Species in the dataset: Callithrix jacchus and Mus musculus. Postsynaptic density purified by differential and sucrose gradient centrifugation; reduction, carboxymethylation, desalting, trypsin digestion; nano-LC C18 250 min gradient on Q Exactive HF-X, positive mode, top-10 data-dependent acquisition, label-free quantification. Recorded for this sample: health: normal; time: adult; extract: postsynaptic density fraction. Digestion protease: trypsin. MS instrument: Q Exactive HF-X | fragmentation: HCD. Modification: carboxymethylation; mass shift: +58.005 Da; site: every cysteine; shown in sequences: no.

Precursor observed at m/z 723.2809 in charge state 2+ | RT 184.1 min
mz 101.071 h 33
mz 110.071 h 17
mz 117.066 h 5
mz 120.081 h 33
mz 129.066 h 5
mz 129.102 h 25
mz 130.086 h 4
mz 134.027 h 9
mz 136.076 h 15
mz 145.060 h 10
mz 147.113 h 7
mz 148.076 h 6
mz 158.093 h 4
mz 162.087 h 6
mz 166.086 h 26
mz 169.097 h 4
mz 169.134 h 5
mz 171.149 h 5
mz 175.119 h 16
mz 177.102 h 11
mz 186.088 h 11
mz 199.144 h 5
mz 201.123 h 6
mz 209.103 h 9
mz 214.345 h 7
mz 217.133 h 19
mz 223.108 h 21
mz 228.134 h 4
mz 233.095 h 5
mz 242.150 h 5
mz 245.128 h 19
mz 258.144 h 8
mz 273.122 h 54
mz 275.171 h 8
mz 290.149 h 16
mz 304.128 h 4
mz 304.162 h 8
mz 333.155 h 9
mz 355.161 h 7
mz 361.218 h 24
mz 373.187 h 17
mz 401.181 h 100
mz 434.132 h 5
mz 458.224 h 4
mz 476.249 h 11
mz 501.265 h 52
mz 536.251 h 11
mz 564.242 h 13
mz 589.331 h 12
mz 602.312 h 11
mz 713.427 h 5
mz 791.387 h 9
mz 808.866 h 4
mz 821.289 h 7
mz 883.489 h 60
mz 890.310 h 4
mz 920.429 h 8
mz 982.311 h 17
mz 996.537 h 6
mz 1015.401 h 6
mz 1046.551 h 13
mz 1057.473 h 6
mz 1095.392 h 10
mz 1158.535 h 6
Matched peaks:
mz,ion
101.071,immonium Q
120.081,immonium F
148.076,y1-H2O
166.086,y1
223.108,y2
258.144,b2
333.155,y3-H2O
458.224,b4
982.311,b8
1095.392,b9
Candidate: KEAESCDCLQGF (90%)
Chemical formula: C58H88N14O25S2 | Theoretical neutral mass: 1444.5486 Da | Explained intensity: 19% | Bonds covered: 6 of 11 | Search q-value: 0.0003 | Specificity: one end was not made by the enzyme | Order not shown by the fragments: K1-E2, A3-E4, S5-C8